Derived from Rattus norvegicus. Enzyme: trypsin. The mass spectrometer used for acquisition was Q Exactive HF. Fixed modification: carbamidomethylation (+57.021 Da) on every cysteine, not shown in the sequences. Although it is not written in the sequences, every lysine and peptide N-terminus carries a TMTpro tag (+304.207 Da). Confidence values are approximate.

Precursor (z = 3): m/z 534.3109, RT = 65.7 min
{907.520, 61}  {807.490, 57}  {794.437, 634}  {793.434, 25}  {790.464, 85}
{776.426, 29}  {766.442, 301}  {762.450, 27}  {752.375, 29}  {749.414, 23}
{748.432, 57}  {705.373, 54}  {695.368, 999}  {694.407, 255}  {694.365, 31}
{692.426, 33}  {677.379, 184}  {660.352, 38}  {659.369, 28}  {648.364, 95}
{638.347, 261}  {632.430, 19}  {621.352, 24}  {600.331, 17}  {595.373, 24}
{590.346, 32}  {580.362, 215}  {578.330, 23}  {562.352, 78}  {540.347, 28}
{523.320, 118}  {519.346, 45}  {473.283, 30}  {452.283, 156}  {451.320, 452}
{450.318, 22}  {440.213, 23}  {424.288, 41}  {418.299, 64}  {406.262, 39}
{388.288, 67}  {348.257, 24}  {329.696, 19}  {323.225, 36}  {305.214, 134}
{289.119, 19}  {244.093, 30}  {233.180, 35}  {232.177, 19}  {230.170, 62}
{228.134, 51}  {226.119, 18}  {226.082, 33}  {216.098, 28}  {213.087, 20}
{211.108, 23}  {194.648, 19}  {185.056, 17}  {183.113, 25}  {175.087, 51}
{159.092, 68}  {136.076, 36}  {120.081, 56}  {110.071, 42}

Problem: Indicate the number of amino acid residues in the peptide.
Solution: 9 residues long.

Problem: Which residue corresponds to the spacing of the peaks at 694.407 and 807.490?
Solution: The distance between the peaks is 113.083, which fits the residue mass of leucine or isoleucine (L/I), 113.084.

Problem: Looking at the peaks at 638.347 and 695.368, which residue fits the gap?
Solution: Gap of 57.021 observed, consistent with residue mass 57.021 for glycine (G).

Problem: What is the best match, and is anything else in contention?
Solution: FADGVLNEK
Confidence: 99%

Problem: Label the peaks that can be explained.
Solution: 451.320 -> y1, 580.362 -> y2, 694.407 -> y3, 807.490 -> y4, 452.283 -> b1, 523.320 -> b2, 638.347 -> b3, 695.368 -> b4, 794.437 -> b5, 907.520 -> b6, 562.352 -> y2-H2O, 677.379 -> y3-NH3, 790.464 -> y4-NH3, 473.283 -> y6-H2O²⁺, 776.426 -> b5-H2O, 424.288 -> a1, 766.442 -> a5, 216.098 -> internal NE-CO, 226.082 -> internal NE-H2O, 228.134 -> internal LN, 244.093 -> internal NE, 120.081 -> imm F, 305.214 -> intact tag

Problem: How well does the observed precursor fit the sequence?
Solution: Calculation gives m/z 534.3112, hence an error of -0.6 ppm.

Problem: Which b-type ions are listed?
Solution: b1, b2, b3, b4, b5 and b6.

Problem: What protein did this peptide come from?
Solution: N-terminal EF-hand calcium-binding protein 2 (Necab2, F1LQY6), residues 92 to 100.